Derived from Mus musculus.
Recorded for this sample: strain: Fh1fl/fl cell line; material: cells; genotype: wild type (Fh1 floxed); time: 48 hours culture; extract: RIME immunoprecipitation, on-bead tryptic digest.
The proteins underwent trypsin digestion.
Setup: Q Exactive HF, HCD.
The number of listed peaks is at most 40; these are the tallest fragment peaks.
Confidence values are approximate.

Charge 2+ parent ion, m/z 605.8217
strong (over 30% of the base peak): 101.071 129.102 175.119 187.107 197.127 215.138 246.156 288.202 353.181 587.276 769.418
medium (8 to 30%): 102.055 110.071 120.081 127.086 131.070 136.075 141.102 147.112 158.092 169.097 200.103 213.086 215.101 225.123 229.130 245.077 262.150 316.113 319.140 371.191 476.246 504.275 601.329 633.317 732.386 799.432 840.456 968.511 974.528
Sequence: EIQAPAPTDIR
Conf.: high
Not ruled out: n/a
PTMs: none; Theoretical neutral mass: 1209.6354 Da; Mass error: -5.4 ppm; Cleavages seen: 7 of 10; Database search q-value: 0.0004; Taxon: Mus musculus; Measured neutral mass: 1209.629 Da; Stretches of unproven order: E1-I2, P5-A6, T8-D9
Peak identities: Q immonium (101.071), a1 (102.055), AP-CO internal (141.102), y1-NH3 (158.092), AP internal (169.097), y1 (175.119), QA internal (200.103), a2 (215.138), b2-H2O (225.123), y2 (288.202), b3-H2O (353.181), b3 (371.191), y9-NH3++ (476.246), y4 (504.275), y5 (601.329), y7 (769.418), y8 (840.456), y9 (968.511)